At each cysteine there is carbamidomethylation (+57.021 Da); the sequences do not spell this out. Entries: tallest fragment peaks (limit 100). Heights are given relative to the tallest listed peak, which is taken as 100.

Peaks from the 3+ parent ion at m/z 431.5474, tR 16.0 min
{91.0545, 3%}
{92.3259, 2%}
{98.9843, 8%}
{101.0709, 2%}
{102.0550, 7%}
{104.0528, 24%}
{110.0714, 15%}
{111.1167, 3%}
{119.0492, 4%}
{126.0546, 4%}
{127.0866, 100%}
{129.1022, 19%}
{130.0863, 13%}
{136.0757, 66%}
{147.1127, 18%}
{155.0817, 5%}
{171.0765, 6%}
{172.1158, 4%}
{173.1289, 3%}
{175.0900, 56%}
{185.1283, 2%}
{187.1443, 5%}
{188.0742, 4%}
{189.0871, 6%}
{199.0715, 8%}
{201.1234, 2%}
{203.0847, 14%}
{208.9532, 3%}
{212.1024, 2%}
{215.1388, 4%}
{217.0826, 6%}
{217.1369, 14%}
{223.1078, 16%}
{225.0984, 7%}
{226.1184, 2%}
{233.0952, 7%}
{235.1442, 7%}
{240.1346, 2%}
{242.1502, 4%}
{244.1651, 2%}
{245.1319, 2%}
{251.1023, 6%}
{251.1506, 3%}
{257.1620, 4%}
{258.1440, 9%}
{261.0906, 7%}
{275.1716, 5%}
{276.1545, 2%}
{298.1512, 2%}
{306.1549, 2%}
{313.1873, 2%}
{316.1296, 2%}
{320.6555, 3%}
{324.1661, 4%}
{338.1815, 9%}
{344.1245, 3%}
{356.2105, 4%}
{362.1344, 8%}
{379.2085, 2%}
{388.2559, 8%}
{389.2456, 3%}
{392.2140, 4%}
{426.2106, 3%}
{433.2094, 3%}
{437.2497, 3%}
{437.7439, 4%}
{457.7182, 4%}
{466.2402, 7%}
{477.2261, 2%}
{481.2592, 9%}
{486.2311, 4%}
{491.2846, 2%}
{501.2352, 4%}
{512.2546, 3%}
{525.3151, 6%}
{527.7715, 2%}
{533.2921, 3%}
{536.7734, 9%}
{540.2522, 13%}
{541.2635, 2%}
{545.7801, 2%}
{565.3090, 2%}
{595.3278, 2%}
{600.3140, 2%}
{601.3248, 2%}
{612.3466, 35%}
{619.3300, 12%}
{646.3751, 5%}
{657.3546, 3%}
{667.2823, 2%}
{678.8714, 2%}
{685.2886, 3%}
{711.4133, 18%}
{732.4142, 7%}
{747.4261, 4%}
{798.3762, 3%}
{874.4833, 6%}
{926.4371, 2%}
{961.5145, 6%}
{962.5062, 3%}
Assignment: AMESYVSHLQK (0.99)
Mass error: -2.1 ppm | Matched intensity: 59% | Bond coverage: 9 of 10 | Neutral mass: 1291.620 Da
Fragment annotation: y1 at 147.1127 | y2 at 275.1716 | y3 at 388.2559 | y4 at 525.3151 | y5 at 612.3466 | y6 at 711.4133 | y6^2+ at 356.2105 | y7 at 874.4833 | y7^2+ at 437.7439 | y8 at 961.5145 | y8^2+ at 481.2592 | y9^2+ at 545.7801 | b2 at 203.0847 | y1-H2O at 129.1022 | y1-NH3 at 130.0863 | y2-H2O at 257.1620 | y2-NH3 at 258.1440 | y9-H2O^2+ at 536.7734 | a2 at 175.0900 | internal ES-CO at 189.0871 | internal ES-H2O at 199.0715 | internal ES at 217.0826 | internal SY-CO at 223.1078 | internal SH at 225.0984 | internal ME-CO at 233.0952 | internal LQ at 242.1502 | internal SY at 251.1023 | internal HL at 251.1506 | internal ME at 261.0906 | internal VSH-H2O at 306.1549 | internal VSH at 324.1661 | internal SHL at 338.1815 | internal HLQ at 379.2085 | internal VSHL at 437.2497 | internal SHLQ at 466.2402 | immonium Q at 101.0709 | immonium E at 102.0550 | immonium M at 104.0528 | immonium H at 110.0714 | immonium Y at 136.0757

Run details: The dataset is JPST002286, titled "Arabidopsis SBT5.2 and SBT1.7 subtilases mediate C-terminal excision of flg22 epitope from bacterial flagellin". Recorded for this sample: organism: Arabidopsis thaliana; strain: Columbia; material: native 2D gel piece of submerged culture medium; genotype: wild type; medium: B5 liquid medium with 1% sucrose; extract: in-gel Lys-C/trypsin digest. Digestion of the proteins employed trypsin. Acquired on Q Exactive with HCD.